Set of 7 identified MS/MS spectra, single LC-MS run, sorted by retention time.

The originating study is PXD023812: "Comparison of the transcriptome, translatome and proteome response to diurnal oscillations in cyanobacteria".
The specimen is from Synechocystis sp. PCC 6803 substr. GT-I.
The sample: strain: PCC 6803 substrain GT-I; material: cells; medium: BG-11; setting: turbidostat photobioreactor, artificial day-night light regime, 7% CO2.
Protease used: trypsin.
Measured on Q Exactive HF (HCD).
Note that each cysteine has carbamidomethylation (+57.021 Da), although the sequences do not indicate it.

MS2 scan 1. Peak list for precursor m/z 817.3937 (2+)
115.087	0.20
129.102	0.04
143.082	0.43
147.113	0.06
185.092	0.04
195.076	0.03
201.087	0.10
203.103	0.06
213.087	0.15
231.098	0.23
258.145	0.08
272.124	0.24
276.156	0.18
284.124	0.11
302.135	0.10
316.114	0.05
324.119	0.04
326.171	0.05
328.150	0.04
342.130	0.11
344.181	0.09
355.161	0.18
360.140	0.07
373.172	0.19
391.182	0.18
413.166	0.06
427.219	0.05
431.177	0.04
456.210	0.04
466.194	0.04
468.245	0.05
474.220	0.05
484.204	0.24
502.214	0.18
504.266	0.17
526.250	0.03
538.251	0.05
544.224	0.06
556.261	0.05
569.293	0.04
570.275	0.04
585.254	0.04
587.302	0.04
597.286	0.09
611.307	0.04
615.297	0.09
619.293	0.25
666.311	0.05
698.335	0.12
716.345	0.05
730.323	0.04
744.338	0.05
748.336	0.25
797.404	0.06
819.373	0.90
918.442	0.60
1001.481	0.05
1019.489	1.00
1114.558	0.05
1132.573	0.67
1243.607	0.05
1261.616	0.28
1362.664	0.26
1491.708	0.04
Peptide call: AAETELTVAEDLDEK (confidence 99%)
Share of listed intensity explained: 91%
Peak annotations:
  115.09 a2
  129.10 y1-H2O
  143.08 b2
  147.11 y1
  201.09 AE internal
  203.10 ET-CO internal
  213.09 ET-H2O internal
  231.10 ET internal
  258.15 y2-H2O
  272.12 b3
  276.16 y2
  284.12 AET-H2O internal
  302.14 AET internal
  316.11 AED internal
  326.17 TEL-H2O internal
  342.13 ETE-H2O internal
  344.18 TEL internal
  355.16 b4-H2O
  360.14 ETE internal
  373.17 b4
  391.18 y3
  431.18 AETE internal
  474.22 a5
  484.20 b5-H2O
  502.21 b5
  504.27 y4
  587.30 a6
  597.29 b6-H2O
  615.30 b6
  619.29 y5
  698.34 b7-H2O
  716.35 b7
  730.32 y6-H2O
  748.34 y6
  797.40 b8-H2O
  819.37 y7
  918.44 y8
  1001.48 y9-H2O
  1019.49 y9
  1114.56 y10-H2O
  1132.57 y10
  1243.61 b12
  1261.62 y11
  1362.66 y12
  1491.71 y13

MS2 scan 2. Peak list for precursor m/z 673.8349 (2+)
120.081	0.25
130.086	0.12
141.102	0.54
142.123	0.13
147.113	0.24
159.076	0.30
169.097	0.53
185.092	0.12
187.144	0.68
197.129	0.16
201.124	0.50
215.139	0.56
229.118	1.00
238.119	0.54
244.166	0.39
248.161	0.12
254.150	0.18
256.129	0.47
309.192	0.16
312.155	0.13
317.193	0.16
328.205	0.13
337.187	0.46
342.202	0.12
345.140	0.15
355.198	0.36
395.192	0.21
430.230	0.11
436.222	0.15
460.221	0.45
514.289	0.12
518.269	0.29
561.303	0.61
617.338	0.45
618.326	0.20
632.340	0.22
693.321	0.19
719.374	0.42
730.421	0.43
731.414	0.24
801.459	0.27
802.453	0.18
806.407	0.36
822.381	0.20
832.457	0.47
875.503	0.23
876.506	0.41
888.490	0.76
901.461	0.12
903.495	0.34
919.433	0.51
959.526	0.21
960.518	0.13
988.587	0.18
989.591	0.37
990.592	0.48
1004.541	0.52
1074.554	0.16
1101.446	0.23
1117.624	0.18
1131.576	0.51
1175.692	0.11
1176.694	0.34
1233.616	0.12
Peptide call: (pyro)-QVTTQLQEGMTK (confidence 90%)
Share of listed intensity explained: 8%
Peak annotations:
  130.09 y1-NH3
  147.11 y1
  248.16 y2
  312.16 b3
  395.19 b4-H2O
  436.22 y4
  693.32 y6
  806.41 y7
Further peaks fit a co-eluting peptide: VEITAISAPGYPK/2 at m/z 673.37, with b2 229.12, y2 244.17, b3 342.20, b5 514.29, y5 561.30, y6 632.34, y7 719.37, y8 832.46, y9 903.50, y10 1004.54, y11 1117.62

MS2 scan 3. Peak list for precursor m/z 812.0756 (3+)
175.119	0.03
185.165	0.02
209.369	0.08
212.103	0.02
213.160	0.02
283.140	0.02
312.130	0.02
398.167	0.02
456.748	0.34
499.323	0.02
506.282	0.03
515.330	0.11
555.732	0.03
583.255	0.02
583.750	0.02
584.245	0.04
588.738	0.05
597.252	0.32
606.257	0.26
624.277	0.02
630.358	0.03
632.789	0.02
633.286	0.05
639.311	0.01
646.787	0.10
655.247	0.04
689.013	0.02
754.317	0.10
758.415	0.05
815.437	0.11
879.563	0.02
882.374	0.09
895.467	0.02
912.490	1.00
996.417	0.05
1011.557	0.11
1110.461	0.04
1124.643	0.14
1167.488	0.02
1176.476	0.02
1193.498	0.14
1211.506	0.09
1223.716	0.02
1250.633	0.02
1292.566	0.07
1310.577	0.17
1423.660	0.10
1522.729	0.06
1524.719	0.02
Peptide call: (pyro)-QYDHQVQNNTVIVPGGADAAVVR (confidence 99%)
Share of listed intensity explained: 89%
Peak annotations:
  175.12 y1
  185.17 VI-CO internal
  212.10 PGG internal
  213.16 VI internal
  283.14 PGGA internal
  398.17 PGGAD internal
  456.75 y10^2+
  506.28 y11^2+
  515.33 y5
  555.73 b9^2+
  597.25 b10-H2O^2+
  606.26 b10^2+
  630.36 y6
  646.79 b11-H2O^2+
  655.25 b5
  754.32 b6
  758.42 y8
  815.44 y9
  882.37 b7
  895.47 y10-NH3
  912.49 y10
  996.42 b8
  1011.56 y11
  1110.46 b9
  1124.64 y12
  1193.50 b10-H2O
  1211.51 b10
  1223.72 y13
  1292.57 b11-H2O
  1310.58 b11
  1423.66 b12
  1522.73 b13

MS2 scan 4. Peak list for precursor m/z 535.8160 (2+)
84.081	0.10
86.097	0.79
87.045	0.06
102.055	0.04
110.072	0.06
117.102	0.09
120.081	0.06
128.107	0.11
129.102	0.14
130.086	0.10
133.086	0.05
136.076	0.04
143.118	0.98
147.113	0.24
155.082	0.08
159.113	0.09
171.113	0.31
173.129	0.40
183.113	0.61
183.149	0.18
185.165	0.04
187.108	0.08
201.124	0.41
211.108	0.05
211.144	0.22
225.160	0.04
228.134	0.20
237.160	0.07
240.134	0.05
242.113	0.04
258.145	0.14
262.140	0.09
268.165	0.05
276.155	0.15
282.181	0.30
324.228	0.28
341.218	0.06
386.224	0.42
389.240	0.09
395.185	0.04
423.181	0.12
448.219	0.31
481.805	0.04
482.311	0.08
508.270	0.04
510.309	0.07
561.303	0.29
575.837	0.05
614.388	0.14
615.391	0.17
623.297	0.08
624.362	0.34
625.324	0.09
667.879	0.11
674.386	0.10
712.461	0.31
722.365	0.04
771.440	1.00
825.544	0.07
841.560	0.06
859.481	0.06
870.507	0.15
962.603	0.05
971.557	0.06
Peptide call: VTVPILWDK (confidence 99%)
Share of listed intensity explained: 56%
Peak annotations:
  84.08 Imm-K-NH3
  86.10 Imm-L/I
  129.10 y1-H2O
  130.09 y1-NH3
  147.11 y1
  173.13 a2
  183.11 b2-H2O
  183.15 PI-CO internal
  201.12 b2
  211.14 PI internal
  262.14 y2
  282.18 b3-H2O
  324.23 PIL internal
  386.22 y6^2+
  448.22 y3
  510.31 PILW internal
  561.30 y4
  674.39 y5
  771.44 y6
  870.51 y7
  971.56 y8

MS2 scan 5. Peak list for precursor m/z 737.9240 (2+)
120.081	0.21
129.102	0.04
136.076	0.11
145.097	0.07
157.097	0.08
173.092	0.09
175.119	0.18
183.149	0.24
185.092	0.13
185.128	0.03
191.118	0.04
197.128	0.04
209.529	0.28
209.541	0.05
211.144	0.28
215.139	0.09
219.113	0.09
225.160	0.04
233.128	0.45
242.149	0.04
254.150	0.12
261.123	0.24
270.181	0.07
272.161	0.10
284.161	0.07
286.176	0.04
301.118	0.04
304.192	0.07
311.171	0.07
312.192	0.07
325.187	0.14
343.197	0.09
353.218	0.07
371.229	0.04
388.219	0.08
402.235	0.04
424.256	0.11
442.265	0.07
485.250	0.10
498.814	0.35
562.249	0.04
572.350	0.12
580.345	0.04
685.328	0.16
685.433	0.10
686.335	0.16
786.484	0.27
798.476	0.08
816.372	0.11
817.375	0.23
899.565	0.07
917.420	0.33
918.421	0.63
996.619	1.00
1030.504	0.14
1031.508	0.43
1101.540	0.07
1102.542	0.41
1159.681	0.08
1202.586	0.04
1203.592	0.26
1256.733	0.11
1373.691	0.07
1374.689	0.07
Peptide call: FAPYPITIGLLNR (confidence 99%)
Share of listed intensity explained: 32%
Peak annotations:
  120.08 Imm-F
  136.08 Imm-Y
  175.12 y1
  191.12 a2
  219.11 b2
  254.15 TIG-H2O internal
  272.16 TIG internal
  312.19 PIT internal
  498.81 y9^2+
  572.35 y5
  580.35 y10^2+
  685.43 y6
  786.48 y7
  899.57 y8
  996.62 y9
  1159.68 y10
  1256.73 y11

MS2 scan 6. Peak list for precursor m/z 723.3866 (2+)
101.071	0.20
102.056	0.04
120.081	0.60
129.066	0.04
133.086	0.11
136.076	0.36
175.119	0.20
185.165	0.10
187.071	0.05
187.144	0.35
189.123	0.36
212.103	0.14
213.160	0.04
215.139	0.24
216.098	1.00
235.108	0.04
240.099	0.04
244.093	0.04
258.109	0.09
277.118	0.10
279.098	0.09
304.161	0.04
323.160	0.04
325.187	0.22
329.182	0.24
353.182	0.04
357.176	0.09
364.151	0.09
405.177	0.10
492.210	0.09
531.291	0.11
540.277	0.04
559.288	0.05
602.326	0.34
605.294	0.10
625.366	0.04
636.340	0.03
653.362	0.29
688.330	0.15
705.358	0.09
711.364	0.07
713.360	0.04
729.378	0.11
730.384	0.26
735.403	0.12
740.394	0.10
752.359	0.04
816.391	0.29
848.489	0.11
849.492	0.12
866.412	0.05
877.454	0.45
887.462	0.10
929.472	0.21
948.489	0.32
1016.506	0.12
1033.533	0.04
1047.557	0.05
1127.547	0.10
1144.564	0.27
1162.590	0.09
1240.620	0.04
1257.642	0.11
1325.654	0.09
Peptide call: TNIPNISFEQIVA (confidence 99%)
Share of listed intensity explained: 45%
Peak annotations:
  101.07 Imm-Q
  102.06 Imm-E
  120.08 Imm-F
  189.12 y2
  216.10 b2
  325.19 NIP internal
  329.18 b3
  364.15 SFE internal
  405.18 FEQ internal
  492.21 SFEQ internal
  540.28 b5
  559.29 PNISF internal
  625.37 a6
  636.34 b6-NH3
  653.36 b6
  688.33 PNISFE internal
  740.39 b7
  887.46 b8
  1016.51 b9
  1127.55 b10-NH3
  1144.56 b10
  1240.62 b11-NH3
  1257.64 b11

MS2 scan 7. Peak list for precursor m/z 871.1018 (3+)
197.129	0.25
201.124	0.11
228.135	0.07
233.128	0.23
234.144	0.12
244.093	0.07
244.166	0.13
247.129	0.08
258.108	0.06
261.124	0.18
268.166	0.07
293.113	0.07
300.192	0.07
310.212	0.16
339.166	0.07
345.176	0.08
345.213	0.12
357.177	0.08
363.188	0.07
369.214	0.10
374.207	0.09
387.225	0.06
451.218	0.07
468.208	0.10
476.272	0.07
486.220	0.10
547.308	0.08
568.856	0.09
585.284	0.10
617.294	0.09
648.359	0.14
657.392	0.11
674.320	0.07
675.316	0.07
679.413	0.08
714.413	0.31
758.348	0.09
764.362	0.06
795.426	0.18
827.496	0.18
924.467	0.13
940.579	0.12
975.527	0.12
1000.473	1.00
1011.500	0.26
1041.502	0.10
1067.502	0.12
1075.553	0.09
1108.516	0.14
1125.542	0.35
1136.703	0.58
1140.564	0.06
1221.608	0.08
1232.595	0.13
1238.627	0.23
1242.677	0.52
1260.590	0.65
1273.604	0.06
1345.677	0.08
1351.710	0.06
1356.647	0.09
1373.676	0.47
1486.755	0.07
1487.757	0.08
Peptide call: (pyro)-QVFERDLEPYIINSEFTALESK (confidence 99%)
Share of listed intensity explained: 52%
Peak annotations:
  228.14 IN internal
  233.13 PY-CO internal
  234.14 y2
  261.12 PY internal
  345.18 y3-H2O
  363.19 y3
  374.21 PYI internal
  476.27 y4
  547.31 y5
  648.36 y6
  758.35 b6
  795.43 y7
  924.47 y8
  1000.47 b8
  1011.50 y9
  1108.52 y10-NH3
  1125.54 y10
  1221.61 y11-NH3
  1232.60 a10
  1238.63 y11
  1260.59 b10
  1345.68 a11
  1351.71 y12
  1356.65 b11-NH3
  1373.68 b11
  1486.76 b12
  1487.76 b12 isotope